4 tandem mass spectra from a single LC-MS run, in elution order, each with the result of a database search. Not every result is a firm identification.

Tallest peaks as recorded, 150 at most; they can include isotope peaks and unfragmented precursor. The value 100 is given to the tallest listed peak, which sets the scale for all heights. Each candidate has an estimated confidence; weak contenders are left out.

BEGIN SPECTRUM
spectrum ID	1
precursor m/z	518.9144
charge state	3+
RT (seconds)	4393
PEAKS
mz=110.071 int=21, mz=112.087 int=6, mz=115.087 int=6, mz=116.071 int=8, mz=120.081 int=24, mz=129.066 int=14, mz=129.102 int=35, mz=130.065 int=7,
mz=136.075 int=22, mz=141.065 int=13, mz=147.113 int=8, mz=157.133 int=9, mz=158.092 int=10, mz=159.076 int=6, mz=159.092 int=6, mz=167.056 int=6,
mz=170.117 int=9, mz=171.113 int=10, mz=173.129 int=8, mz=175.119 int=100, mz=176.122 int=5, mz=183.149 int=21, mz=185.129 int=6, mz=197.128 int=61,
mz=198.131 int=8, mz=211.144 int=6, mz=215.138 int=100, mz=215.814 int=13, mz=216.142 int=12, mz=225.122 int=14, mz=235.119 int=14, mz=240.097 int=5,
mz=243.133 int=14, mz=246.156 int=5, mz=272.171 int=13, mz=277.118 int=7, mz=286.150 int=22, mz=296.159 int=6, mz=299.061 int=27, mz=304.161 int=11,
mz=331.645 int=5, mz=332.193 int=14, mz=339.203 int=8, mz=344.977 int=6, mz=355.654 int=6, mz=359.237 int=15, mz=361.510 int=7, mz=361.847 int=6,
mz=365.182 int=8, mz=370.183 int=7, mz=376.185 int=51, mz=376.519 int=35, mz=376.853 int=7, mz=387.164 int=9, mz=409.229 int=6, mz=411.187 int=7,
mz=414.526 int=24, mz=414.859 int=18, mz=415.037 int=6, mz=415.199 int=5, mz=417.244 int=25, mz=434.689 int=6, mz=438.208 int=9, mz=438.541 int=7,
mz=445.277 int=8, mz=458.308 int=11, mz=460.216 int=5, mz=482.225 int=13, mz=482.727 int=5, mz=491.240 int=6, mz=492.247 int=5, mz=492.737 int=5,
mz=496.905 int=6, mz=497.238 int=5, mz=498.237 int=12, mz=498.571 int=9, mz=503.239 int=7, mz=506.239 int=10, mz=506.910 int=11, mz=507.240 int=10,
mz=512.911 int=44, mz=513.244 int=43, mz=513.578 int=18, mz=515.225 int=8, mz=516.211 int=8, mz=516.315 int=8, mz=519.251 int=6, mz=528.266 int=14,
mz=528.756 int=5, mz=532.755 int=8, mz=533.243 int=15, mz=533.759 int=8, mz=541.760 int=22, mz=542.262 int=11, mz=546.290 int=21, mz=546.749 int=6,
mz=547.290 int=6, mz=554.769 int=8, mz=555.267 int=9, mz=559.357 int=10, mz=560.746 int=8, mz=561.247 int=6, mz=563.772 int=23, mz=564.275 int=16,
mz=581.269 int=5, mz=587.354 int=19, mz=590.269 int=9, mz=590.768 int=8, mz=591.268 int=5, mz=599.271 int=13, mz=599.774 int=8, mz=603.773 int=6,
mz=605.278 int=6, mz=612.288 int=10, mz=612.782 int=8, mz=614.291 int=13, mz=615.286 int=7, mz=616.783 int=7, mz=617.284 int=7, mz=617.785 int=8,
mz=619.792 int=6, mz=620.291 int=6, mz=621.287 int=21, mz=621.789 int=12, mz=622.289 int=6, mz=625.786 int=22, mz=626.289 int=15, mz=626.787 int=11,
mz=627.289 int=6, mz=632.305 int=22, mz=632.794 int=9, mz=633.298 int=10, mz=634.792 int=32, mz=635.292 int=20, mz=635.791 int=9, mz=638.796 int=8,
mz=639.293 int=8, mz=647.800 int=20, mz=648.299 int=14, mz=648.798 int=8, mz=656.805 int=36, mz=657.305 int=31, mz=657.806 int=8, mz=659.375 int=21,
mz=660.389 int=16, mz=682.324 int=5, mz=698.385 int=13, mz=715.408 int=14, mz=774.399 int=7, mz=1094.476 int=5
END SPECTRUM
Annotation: nothing assigned
Top candidate: no confident match
Precursor neutral mass: 1553.721 Da

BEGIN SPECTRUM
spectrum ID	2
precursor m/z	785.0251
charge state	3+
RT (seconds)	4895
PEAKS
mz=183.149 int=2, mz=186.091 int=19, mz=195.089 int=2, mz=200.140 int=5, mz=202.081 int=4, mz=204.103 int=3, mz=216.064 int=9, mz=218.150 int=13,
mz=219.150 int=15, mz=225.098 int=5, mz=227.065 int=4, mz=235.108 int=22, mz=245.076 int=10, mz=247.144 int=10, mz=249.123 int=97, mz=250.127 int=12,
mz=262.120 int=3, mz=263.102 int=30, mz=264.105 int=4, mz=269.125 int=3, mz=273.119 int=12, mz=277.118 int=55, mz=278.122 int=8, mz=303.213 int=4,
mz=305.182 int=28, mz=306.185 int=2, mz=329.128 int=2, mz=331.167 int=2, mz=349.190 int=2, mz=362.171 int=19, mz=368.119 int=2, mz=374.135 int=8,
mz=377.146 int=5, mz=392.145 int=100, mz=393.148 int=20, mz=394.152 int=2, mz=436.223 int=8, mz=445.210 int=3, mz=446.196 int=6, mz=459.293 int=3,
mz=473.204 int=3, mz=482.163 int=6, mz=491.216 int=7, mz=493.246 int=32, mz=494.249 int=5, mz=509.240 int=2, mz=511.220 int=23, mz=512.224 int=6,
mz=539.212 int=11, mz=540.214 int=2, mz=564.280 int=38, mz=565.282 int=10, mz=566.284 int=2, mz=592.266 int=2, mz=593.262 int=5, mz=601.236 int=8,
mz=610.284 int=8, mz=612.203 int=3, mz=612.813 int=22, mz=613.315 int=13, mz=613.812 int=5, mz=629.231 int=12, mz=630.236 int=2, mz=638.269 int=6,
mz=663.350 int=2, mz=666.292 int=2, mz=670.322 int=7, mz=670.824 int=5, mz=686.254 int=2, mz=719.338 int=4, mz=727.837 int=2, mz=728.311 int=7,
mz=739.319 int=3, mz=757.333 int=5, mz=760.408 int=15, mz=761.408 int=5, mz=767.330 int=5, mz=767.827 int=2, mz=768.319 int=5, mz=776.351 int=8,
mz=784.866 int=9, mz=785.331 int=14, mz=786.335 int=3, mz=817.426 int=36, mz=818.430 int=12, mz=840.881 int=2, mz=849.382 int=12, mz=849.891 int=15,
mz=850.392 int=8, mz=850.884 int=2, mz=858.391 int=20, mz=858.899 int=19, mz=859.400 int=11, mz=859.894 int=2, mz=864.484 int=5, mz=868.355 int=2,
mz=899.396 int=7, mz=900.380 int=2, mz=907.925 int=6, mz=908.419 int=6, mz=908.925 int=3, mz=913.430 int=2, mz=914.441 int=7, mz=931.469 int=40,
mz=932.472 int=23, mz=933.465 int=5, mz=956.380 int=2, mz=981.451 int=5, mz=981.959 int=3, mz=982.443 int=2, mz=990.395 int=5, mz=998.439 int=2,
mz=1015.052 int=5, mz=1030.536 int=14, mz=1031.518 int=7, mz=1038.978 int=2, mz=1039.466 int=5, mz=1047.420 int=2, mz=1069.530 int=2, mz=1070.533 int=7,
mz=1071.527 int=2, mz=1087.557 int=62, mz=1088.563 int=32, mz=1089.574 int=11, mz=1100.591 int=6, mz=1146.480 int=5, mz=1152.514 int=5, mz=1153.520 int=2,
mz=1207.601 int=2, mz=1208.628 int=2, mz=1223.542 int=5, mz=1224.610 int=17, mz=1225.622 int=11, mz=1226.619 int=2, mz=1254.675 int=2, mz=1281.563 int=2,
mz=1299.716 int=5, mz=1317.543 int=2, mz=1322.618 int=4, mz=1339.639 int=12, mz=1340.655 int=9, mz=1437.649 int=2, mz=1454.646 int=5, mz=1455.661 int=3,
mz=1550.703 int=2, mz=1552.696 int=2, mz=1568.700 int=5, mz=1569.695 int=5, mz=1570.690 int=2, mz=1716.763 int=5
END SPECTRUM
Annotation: 195.089 -> int HG, 200.140 -> y2-H2O+, 218.150 -> y2+, 219.150 -> int FV-CO, 227.065 -> int ED-H2O, 235.108 -> int DF-CO, 245.076 -> int ED, 247.144 -> int FV, 249.123 -> a2+, 250.127 -> a2+ isotope, 262.120 -> int FN, 263.102 -> int DF, 264.105 -> int DF isotope, 269.125 -> int NGP, 277.118 -> b2+, 278.122 -> b2+ isotope, 305.182 -> y3+, 306.185 -> y3+ isotope, 362.171 -> int DFV, 368.119 -> int DN[Deamidated]H, 374.135 -> b3-H2O+, 377.146 -> int FND, 392.145 -> b3+, 393.148 -> b3+ isotope, 394.152 -> b3+ 2nd isotope, 436.223 -> y4+, 482.163 -> int NDN[Deamidated]H, 491.216 -> int EDFV, 493.246 -> y5+, 494.249 -> y5+ isotope, 509.240 -> int DFVF, 511.220 -> a4+, 512.224 -> a4+ isotope, 539.212 -> b4+, 540.214 -> b4+ isotope, 564.280 -> y6+, 565.282 -> y6+ isotope, 566.284 -> y6+ 2nd isotope, 612.813 -> y13++, 613.315 -> y13++ isotope, 613.812 -> y13++ 2nd isotope, 663.350 -> y7+, 670.322 -> y14++, 670.824 -> y14++ isotope, 727.837 -> y15++, 760.408 -> y8+, 761.408 -> y8+ isotope, 767.330 -> b6-H2O+, 776.351 -> y16-NH3++, 817.426 -> y9+, 818.430 -> y9+ isotope, 849.382 -> y17-H2O++, 849.891 -> y17-NH3++, 850.392 -> y17-NH3++ isotope, 858.391 -> y17++, 858.899 -> y17++ isotope, 859.400 -> y17++ 2nd isotope, 899.396 -> b7+, 907.925 -> y18++, 908.419 -> y18++ isotope, 908.925 -> y18++ 2nd isotope, 914.441 -> y10-NH3+, 931.469 -> y10+, 932.472 -> y10+ isotope, 981.451 -> y19++, 981.959 -> y19++ isotope, 1030.536 -> y11+, 1038.978 -> y20++, 1069.530 -> y12-H2O+, 1070.533 -> y12-NH3+, 1071.527 -> y12-NH3+ isotope, 1087.557 -> y12+, 1088.563 -> y12+ isotope, 1089.574 -> y12+ 2nd isotope, 1207.601 -> y13-NH3+, 1224.610 -> y13+, 1225.622 -> y13+ isotope, 1226.619 -> y13+ 2nd isotope, 1322.618 -> y14-NH3+, 1339.639 -> y14+, 1437.649 -> y15-NH3+, 1550.703 -> y16-H2O+, 1568.700 -> y16+, 1569.695 -> y16+ isotope, 1570.690 -> y16+ 2nd isotope
Top candidate: FEDFVFNDN[Deamidated]HGVNGPVAGMSAK
Estimated confidence: very strong
Alternative assignments: nothing close
Precursor error: +2.3 ppm
From protein: Aldehyde-alcohol dehydrogenase (adhE, A0AAX1K2M4)
Residues: 293-314
Precursor neutral mass: 2352.053 Da

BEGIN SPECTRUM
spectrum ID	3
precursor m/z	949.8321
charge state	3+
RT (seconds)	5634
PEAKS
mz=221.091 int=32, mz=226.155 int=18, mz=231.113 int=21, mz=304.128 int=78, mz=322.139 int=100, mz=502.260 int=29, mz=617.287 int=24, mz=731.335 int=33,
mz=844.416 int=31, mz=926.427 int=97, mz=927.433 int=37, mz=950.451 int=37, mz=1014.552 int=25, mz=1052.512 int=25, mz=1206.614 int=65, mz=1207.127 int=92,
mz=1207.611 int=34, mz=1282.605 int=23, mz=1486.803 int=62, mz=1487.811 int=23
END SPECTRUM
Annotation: 221.091 -> b2+, 304.128 -> b3-H2O+, 322.139 -> b3+, 926.427 -> y7+, 927.433 -> y7+ isotope, 1206.614 -> y21++
Top candidate: YGTLPLVHEVGGLRDTVIPYNEFEK at M+1
Estimated confidence: weak
Alternative assignments: nothing close
Precursor neutral mass: 2846.474 Da (M+1 peak)

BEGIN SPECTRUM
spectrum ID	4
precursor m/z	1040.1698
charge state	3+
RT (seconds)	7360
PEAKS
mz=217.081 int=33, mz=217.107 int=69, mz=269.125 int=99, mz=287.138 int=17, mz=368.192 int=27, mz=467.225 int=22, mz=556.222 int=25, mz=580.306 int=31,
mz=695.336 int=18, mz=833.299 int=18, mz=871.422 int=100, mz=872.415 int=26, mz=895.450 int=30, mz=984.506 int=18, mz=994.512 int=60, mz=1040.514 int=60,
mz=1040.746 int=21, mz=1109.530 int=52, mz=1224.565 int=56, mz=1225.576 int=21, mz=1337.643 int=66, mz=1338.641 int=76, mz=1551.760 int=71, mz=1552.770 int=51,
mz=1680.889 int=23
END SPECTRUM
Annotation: 269.125 -> b3-H2O+, 287.138 -> b3+, 368.192 -> b4-H2O+, 467.225 -> y3+, 580.306 -> y4+, 695.336 -> y5+, 895.450 -> y7+, 994.512 -> y8+, 1109.530 -> y9+, 1224.565 -> y10+, 1225.576 -> y10+ isotope, 1337.643 -> y11+, 1338.641 -> y11+ isotope, 1551.760 -> y13+, 1552.770 -> y13+ isotope
Top candidate: NATVQVNN[Deamidated]GFDDYKTILDDVSLDIYER
Estimated confidence: weak
Alternative assignments: NATVQVNNGFDDYKTILDDVSLDIYER at M+1 (weak); NATVQVN[Deamidated]NGFDDYKTILDDVSLDIYER (very weak)
From protein: ABC transporter ATP-binding protein (IGS65_001430, A0AAX1K469)
Residues: 9-35
Precursor neutral mass: 3117.488 Da

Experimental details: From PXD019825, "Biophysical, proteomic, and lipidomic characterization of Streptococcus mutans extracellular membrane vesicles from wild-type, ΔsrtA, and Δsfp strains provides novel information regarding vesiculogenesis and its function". Origin (species): Streptococcus mutans serotype C. Sample conditions: material: cytoplasmic membrane; medium: Terleckyj defined medium; genotype: srtA deletion. The protease used was trypsin. Source instrument: Q Exactive HF.